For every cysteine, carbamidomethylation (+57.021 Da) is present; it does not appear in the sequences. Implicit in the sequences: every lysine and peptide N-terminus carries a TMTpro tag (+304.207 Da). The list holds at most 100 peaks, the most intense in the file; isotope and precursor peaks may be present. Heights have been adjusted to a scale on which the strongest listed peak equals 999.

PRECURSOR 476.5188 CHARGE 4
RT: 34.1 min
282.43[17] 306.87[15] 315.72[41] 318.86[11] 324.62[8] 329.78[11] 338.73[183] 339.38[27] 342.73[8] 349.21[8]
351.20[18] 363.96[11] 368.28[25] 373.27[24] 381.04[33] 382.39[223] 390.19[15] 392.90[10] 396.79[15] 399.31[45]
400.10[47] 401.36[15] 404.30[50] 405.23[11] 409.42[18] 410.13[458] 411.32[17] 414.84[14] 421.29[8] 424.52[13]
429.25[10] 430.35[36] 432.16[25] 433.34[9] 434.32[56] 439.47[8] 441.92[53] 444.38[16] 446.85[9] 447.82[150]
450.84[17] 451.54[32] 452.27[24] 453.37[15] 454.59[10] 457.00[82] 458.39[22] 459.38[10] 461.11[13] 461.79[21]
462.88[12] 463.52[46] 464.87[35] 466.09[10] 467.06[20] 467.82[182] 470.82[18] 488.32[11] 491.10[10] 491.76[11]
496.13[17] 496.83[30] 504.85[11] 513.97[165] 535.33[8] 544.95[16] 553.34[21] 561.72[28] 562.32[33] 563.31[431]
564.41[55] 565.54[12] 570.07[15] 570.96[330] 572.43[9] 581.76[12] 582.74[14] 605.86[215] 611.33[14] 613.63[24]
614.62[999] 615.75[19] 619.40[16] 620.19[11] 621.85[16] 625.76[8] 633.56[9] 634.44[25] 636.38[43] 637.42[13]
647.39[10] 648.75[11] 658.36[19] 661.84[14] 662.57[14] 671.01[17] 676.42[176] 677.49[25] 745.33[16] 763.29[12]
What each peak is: 457.00 (y5^2+), 513.97 (y6^2+ +N), 570.96 (y7^2+ +N), 614.62 (y8^2+ +S), 410.13 (y8^3+), 563.31 (b2 +EE), 676.42 (b3 +I), 338.73 (b3^2+), 382.39 (b4^2+ +S), 447.82 (y9^3+ or y5-H2O^2+), 677.49 (b3 13C)
Sequence: EEISNNNPHLK [confident, 99%]
Precursor mass error: +0.2 ppm; Share of listed intensity explained: 61%; Protein match: GrpE protein homolog 1, mitochondrial (Grpel1, Q99LP6); Location: 128-138; Organism: Mus musculus; Precursor neutral mass: 1902.046 Da; Order not shown by the fragments: E1-E2, N7-K11

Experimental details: Species sampled: Mus musculus. Experimental condition: material: liver; mixed channels: liver from 8 mouse strains (129S1/SvImJ, A/J, C57BL/6J, CAST/EiJ, NOD/ShiLtJ, NZO/HlLtJ, PWK/PhJ, WSB/EiJ). Proteins were subjected to digestion with trypsin. Spectra from Orbitrap Eclipse, fragmentation method CID. Fragment m/z values are accurate only to about 0.5.